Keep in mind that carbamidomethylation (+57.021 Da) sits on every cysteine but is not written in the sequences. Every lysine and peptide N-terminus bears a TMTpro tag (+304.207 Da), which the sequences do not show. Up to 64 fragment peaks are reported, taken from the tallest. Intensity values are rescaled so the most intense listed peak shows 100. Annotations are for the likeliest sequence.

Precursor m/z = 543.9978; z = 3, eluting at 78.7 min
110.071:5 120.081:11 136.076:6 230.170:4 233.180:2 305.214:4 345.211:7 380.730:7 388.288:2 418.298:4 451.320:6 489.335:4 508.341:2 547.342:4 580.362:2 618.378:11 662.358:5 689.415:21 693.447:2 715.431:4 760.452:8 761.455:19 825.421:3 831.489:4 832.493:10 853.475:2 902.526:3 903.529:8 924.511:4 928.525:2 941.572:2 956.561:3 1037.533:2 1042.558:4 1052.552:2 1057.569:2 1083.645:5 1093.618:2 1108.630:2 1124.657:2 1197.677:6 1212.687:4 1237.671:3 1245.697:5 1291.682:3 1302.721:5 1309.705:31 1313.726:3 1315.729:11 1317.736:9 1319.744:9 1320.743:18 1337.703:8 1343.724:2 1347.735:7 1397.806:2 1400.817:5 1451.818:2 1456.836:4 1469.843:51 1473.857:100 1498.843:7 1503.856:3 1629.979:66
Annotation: none made
Putative peptide: no reliable match
Neutral mass: 1628.972 Da

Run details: The analysed material came from Rattus norvegicus. The proteins had been digested by trypsin. Analysis was carried out on Q Exactive HF.